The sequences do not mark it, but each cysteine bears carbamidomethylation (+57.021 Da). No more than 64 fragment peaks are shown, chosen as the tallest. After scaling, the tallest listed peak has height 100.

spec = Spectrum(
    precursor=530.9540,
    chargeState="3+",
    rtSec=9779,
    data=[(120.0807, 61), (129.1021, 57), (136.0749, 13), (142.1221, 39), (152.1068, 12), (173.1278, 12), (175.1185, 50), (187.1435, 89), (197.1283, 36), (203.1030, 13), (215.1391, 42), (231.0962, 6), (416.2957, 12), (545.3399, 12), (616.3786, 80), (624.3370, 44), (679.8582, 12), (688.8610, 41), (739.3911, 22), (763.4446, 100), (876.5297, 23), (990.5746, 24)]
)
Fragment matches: y1 (175.1185), y3 (416.2957), y4 (545.3399), y5 (616.3786), y6 (763.4446), y7 (876.5297), y8 (990.5746), y11++ (624.3370), y12++ (688.8610), y13++ (739.3911), b2 (215.1391), y12-H2O++ (679.8582), b2-H2O (197.1283), a2 (187.1435), TE-CO internal (203.1030), TE internal (231.0962), imm F (120.0807)
Top hit: LTEGAENLFAELKR
Confidence in the match: 99%
Other possibilities: none close
Elemental formula: C70H115N19O23
Precursor error: -0.7 ppm
Share of listed intensity explained: 83%
Cleavages seen: 10 of 13
Protein match: Phosphoserine phosphatase (serB, Q88DB8)
Taxon: Pseudomonas putida
Residues the ladder does not order: G4-E6, L12-K13

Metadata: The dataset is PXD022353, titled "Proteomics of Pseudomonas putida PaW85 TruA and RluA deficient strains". Organism(s): Pseudomonas putida KT2440. Experimental condition: strain: PaW85 (KT2440 isogenic); material: whole cells; genotype: truA deletion; medium: M9 glucose + casamino acids; time: mid-log phase. Digestion: trypsin. These spectra were measured on LTQ Orbitrap XL.